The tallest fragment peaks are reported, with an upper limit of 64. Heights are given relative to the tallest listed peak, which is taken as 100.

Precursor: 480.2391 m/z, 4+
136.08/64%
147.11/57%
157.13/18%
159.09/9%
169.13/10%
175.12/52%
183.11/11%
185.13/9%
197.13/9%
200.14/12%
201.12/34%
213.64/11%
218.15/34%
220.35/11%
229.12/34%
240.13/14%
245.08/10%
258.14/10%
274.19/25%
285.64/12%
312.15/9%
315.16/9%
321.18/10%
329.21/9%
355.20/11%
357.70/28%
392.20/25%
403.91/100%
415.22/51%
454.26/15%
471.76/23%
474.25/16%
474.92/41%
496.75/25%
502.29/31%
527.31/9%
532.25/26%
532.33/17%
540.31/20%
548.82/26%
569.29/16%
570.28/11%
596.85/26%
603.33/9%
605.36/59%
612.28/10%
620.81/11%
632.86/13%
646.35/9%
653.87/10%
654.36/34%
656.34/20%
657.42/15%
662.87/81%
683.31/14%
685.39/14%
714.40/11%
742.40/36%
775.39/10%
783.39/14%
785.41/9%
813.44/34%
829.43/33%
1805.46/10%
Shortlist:
#1 KEPVDEDLYPEHYRK [almost certain, 99%]
Theoretical neutral mass: 1916.9268 Da | Matched intensity: 22% | Backbone bonds with an ion: 8 of 14 | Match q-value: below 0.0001 | Source protein: DNA (cytosine-5)-methyltransferase 1 (DNMT1, P26358) | Location: 961-975 | Taxon: Homo sapiens | Measured neutral mass: 1916.927 Da
Assignments: imm. Y at 136.08, y1 at 147.11, y6^2 at 415.22, y6 at 829.43, y7^2 at 496.75, b5 at 569.29, b4 at 454.26, b2-H2O at 240.13, b3 at 355.20, b2 at 258.14, internal PVD at 312.15, y4 at 603.33

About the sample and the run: Sample: Homo sapiens. Sample details: strain: HEK293; material: cell lysate; extract: GFP-Trap affinity pull-down. Enzyme: trypsin. For these measurements the instrument was Q Exactive HF-X and fragmentation was done by HCD.